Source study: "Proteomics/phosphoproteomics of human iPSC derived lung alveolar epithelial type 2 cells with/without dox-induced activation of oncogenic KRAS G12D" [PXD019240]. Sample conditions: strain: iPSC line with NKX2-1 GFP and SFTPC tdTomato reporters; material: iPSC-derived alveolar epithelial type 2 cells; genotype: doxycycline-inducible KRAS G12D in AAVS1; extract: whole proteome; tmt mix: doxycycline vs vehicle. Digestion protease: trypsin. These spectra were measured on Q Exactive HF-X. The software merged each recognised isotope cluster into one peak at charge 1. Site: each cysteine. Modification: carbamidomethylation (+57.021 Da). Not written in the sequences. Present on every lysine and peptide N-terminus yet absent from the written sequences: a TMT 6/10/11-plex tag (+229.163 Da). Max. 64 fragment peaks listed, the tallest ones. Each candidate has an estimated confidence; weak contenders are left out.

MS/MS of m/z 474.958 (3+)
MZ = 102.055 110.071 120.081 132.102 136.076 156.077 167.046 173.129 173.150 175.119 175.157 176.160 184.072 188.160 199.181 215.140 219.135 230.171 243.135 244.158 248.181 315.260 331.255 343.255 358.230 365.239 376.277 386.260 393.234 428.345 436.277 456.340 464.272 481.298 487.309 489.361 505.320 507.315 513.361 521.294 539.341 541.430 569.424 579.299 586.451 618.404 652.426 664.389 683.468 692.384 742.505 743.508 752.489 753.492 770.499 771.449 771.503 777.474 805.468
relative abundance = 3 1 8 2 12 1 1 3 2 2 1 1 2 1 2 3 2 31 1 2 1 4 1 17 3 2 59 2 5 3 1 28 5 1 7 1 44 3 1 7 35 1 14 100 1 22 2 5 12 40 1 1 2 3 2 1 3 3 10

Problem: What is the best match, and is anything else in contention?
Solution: YADLLLEK (0.99)

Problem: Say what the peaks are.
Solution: Imm-E (102.055), Imm-Y (136.076), internal LE-CO (215.140), intact tag (230.171), internal LE (243.135), y2-H2O^2 (244.158), a1 (365.239), y1 (376.277), b1 (393.234), a2 (436.277), b2 (464.272), y2-H2O (487.309), y2 (505.320), y7-NH3^2 (507.315), b3 (579.299), y3 (618.404), a4 (664.389), b4 (692.384), a5 (777.474), b5 (805.468)

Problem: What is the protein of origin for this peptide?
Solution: Cell division cycle 5-like protein (CDC5L, Q99459), residues 788 to 795.

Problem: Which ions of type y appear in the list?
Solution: y1, y2 and y3.

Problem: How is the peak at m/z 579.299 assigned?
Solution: At m/z 579.299: b3, corresponding to the first 3 residues (YAD), charge 1+.